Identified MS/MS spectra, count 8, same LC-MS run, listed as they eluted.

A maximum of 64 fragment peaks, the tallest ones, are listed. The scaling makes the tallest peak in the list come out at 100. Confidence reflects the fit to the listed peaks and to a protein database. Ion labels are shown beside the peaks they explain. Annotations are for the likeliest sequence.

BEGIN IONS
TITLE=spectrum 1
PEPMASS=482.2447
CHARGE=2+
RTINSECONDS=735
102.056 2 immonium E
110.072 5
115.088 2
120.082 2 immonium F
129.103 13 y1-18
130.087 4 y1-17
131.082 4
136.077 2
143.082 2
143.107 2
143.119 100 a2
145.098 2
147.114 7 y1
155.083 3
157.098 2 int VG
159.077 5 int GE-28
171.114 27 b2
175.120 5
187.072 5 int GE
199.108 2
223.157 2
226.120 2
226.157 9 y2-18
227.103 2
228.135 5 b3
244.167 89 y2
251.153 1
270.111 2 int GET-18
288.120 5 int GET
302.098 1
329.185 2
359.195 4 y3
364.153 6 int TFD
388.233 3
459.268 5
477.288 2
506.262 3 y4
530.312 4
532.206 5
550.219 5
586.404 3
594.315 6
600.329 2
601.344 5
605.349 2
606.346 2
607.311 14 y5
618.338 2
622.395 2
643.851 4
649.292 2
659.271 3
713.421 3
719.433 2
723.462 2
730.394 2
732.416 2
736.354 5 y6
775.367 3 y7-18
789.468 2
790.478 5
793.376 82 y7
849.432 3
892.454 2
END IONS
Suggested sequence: AVGETFDPK (confidence 0.99)
Mods: none; Protein match: Protein GrpE (grpE, A0A8S0VVF0); Precursor neutral mass: 962.475 Da

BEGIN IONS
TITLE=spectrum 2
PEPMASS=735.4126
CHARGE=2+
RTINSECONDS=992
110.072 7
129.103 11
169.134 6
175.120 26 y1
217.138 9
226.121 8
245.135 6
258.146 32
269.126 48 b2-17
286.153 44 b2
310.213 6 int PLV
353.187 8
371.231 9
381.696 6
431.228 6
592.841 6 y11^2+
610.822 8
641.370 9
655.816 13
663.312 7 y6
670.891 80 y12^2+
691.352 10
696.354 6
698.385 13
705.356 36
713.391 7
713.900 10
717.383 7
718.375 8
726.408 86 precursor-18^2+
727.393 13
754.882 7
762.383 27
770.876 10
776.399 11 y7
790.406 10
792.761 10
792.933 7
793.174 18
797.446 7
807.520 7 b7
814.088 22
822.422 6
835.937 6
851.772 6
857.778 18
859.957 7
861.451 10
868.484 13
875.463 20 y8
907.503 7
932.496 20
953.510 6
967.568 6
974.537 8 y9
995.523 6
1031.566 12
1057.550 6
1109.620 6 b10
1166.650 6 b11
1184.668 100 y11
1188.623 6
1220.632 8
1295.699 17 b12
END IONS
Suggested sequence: ERPLVVLTSNGER (confidence 0.99)
Mods: none; Protein match: ATPase associated with various cellular activities AAA 5 (DEACI_0222, A0A8S0X701); Precursor neutral mass: 1468.811 Da
Probably co-isolated: SGIIMPDTAKEKPQEGEVVAVGPGKM[Oxidation]EK (4+), giving 258.146 b3, 371.231 b4, 762.383 y7, 861.451 y8, 932.496 y9, 1031.566 y10

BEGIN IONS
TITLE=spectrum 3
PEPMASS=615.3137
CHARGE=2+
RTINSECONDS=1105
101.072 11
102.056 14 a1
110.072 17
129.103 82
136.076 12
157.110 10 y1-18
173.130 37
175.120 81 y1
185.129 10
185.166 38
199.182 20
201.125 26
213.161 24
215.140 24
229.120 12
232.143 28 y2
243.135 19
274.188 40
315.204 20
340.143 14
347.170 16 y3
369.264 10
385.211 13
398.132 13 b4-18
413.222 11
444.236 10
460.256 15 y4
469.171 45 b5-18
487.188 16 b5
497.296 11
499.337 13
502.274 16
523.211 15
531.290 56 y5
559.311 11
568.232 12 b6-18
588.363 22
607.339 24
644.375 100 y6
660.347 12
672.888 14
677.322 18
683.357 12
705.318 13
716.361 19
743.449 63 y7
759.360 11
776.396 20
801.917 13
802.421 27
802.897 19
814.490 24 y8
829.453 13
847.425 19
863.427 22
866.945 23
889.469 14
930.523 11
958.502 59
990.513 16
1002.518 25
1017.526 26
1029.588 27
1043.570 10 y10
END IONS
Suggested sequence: EGDNAVIAIDGR (confidence 0.99)
Mods: none; Protein match: RNA polymerase sigma factor 54 interaction domain protein (DEACI_2528, A0A8S0WPQ9); Precursor neutral mass: 1228.613 Da

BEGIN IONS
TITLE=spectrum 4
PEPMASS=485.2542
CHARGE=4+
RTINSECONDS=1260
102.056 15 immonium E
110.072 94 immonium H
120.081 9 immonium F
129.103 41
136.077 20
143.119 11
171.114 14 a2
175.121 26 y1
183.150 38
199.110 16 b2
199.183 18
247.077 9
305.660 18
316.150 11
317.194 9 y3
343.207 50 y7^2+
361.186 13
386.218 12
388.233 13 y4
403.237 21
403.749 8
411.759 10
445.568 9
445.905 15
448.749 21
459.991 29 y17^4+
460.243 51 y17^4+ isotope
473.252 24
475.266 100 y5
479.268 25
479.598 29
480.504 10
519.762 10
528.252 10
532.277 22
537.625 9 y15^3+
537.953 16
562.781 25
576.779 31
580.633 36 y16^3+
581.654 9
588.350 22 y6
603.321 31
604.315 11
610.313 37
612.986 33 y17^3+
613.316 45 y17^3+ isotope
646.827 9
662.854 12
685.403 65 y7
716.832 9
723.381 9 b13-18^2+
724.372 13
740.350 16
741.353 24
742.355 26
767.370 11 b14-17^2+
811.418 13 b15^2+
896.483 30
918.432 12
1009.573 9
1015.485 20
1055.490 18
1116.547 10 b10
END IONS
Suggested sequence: TPEGEFRDIAHPISAAAR (confidence 0.99)
Mods: none; Protein match: Putative septation protein SpoVG (spoVG, A0A8S0X393); Precursor neutral mass: 1936.988 Da

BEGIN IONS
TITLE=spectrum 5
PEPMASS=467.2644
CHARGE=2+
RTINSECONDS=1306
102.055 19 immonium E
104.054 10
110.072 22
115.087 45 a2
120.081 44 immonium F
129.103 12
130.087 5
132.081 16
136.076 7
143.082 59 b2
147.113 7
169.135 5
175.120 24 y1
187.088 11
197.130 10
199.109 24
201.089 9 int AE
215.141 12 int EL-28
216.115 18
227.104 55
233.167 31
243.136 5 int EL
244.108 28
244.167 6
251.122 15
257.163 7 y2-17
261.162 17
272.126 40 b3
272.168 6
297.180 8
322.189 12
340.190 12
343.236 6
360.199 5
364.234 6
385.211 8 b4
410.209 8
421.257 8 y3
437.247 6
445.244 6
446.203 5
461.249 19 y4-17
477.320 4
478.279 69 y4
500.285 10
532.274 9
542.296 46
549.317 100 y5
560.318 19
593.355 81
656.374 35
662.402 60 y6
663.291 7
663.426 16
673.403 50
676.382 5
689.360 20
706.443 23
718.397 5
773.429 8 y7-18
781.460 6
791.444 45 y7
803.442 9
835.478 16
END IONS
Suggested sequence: AAELAGFVR (confidence 0.99)
Mods: none; Protein match: NlpC/P60 family (DEACI_1563, A0A8S0W3F5); Precursor neutral mass: 932.514 Da

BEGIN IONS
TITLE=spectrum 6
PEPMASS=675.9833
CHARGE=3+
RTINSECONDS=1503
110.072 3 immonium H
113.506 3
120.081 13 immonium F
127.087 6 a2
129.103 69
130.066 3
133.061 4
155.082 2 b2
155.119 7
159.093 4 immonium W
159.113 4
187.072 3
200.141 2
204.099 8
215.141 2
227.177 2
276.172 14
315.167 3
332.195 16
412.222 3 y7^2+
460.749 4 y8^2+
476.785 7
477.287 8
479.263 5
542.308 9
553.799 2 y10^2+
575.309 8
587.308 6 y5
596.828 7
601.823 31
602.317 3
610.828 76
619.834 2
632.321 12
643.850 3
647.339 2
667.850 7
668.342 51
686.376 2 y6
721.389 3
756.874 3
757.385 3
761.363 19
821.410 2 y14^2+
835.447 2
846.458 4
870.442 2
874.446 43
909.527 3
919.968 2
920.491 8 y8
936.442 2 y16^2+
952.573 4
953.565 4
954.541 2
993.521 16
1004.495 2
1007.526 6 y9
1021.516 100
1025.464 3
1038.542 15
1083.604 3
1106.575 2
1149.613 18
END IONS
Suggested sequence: GPDDEGYWVSPHVAFGHR (confidence 0.90)
Mods: none; Protein match: asparagine synthase (glutamine-hydrolyzing) (DEACI_2460, A0A8S0WZ31); Precursor neutral mass: 2024.928 Da
Probably co-isolated: VNRFDELFKAN (2+), giving 133.061 y1, 204.099 y2, 332.195 y3, 479.263 y4, 632.321 b5, 721.389 y6, 761.363 b6, 874.446 b7, 1021.516 b8, 1149.613 b9

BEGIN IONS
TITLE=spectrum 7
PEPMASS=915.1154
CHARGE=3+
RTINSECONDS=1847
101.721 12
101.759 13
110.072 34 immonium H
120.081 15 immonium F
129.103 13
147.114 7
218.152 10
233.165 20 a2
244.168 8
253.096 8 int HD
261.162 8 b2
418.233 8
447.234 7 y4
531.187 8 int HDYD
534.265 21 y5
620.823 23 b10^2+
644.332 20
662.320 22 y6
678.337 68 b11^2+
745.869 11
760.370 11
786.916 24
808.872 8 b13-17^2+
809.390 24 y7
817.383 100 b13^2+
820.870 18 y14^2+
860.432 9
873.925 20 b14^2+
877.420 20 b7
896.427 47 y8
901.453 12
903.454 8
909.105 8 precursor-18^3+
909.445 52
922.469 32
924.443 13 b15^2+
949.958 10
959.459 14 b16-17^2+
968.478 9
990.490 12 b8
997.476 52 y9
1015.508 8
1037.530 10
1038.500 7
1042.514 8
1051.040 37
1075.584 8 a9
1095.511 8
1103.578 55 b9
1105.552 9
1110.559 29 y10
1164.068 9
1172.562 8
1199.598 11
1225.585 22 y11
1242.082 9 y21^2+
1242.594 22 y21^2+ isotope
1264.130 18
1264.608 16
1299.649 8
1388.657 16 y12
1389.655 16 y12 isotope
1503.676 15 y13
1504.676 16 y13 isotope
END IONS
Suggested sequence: FLEESRDILHDYDLTSFQSASNR (confidence 0.99)
Mods: none; Protein match: Glycosyltransferase RgtA/B/C/D-like domain-containing protein (DEACI_0191, A0A8S0Y1K5); Precursor neutral mass: 2742.324 Da

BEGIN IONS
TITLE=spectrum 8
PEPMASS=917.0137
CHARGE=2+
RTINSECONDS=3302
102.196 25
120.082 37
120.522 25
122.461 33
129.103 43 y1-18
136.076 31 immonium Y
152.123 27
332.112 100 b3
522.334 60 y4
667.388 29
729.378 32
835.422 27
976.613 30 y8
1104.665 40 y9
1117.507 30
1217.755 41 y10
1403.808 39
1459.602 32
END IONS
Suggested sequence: TDDVANLQDLLIYVLK (confidence 0.90)
Mods: none; Protein match: Hydroxylamine reductase (hcp, A0A8S0W699); Precursor neutral mass: 1832.013 Da

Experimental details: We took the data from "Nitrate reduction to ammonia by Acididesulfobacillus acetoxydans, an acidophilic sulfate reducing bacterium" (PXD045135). The origin of the sample is Acididesulfobacillus acetoxydans. Recorded for this sample: strain: DSM 29876; material: cells; medium: anoxic basal medium with glycerol and yeast extract; time: mid-exponential phase; treatment: nitrate as electron acceptor (20 mM nitrate). The digesting enzyme was trypsin. The fragmentation method was HCD, and the measurements were made on Orbitrap Exploris 480.